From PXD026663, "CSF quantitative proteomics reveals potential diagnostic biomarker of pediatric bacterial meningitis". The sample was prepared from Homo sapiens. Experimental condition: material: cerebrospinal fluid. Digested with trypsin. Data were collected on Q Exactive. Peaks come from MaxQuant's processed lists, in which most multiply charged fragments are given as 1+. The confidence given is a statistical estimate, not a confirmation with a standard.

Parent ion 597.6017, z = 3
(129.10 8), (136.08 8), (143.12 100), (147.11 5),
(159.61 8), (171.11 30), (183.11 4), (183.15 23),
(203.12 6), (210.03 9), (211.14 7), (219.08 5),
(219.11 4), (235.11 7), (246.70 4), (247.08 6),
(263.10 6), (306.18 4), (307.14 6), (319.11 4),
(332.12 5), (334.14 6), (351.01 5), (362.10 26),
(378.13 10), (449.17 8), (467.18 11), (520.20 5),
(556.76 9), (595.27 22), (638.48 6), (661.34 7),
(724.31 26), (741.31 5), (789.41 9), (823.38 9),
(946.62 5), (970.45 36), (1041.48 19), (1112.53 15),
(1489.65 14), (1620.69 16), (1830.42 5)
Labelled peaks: y1 +K 147.11, y2 +C[+57.0215] 307.14, y3 +C[+57.0215] 467.18, y4 +K 595.27, y5 +E 724.31, y6 +V 823.38, y7 +F 970.45, y8 +A 1041.48, y9 +A 1112.53, y9++ 556.76, y12 +DDF 1489.65, y13 +M 1620.69, b2 +AV 171.11, y1-H2O 129.10, a2 143.12, internal MD-CO 219.08, internal FA 219.11, internal DF-CO 235.11, internal MD 247.08, internal DF 263.10, internal DFA 334.14, internal MDD 362.10, internal DDF 378.13, internal DDFA 449.17
Interpretation: AVMDDFAAFVEKC[+57.0215]C[+57.0215]K
Est. probability: 99%
Alternatives: none found
Modified residues: carbamidomethylation on C13 and carbamidomethylation on C14
Formula: C77H119N19O24S3
Theoretical neutral mass: 1789.7837 Da
Precursor error: -0.3 ppm
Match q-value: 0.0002
Protein: Albumin (ALB, P02768)
Species: Homo sapiens